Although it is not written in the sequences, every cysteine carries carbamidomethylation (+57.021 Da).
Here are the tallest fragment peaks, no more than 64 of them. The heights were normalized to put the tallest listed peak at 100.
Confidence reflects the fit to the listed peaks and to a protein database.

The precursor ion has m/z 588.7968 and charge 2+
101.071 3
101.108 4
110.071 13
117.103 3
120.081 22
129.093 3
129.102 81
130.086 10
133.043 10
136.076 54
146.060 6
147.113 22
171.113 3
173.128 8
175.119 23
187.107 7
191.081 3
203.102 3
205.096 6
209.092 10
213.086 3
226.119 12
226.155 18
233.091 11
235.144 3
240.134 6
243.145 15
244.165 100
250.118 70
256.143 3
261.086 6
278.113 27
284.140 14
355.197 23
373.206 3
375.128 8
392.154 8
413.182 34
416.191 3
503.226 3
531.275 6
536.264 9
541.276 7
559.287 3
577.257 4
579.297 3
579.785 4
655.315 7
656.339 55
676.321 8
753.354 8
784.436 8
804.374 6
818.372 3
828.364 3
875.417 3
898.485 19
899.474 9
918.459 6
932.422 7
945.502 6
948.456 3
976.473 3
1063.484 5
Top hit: ISTAQVEDTGR
Confidence: fairly confident
Mods: none
Formula: C47H81N15O20
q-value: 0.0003
From protein: Hemicentin-1 (HMCN1, Q96RW7)
Location: 3586-3596
Organism: Homo sapiens
Observed mass: 1175.579 Da
Order not shown by the fragments: E7-G10
Peak labels: 101.071 [immonium Q], 173.128 [a2], 175.119 [y1], 355.197 [b4-H2O], 373.206 [b4], 577.257 [y5], 579.785 [precursor-H2O++], 676.321 [y6], 804.374 [y7], 875.417 [y8], 976.473 [y9], 1063.484 [y10]

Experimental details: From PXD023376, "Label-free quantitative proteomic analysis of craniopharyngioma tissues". The sample originates from Homo sapiens. Sample conditions: material: tumor tissue; clinical group: adamantinomatous craniopharyngioma. The enzyme used for digestion was trypsin. Recorded with HCD fragmentation (instrument: Q Exactive Plus).